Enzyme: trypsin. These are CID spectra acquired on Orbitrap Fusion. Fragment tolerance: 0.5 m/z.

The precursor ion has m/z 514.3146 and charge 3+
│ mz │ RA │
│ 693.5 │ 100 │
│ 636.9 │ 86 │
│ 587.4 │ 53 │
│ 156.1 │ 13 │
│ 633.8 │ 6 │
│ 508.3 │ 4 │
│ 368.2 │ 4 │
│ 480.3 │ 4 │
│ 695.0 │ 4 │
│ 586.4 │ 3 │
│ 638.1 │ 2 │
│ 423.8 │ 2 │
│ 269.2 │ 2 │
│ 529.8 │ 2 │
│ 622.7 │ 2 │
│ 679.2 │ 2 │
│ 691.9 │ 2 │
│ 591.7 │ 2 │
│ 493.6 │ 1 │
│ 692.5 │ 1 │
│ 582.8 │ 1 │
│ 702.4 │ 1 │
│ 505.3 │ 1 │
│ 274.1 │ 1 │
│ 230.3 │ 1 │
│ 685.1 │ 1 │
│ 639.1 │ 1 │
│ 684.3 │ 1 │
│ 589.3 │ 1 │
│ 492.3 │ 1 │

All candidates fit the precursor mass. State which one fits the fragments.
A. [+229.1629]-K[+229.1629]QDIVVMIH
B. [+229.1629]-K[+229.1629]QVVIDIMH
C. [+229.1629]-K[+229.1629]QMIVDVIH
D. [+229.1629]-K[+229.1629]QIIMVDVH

C, [+229.1629]-K[+229.1629]QMIVDVIH. Count of matched b and y ions: 5 for A, 3 for B, 11 for C and 4 for D.

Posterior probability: 99%
Assigned peaks:
m/z 156.1: y1
m/z 269.2: y2
m/z 368.2: y3
m/z 423.8: b3^2+
m/z 480.3: b4^2+
m/z 508.3: parent-H2O^3+
m/z 529.8: b5^2+
m/z 587.4: b1 or b6^2+
m/z 636.9: b7^2+
m/z 693.5: b8^2+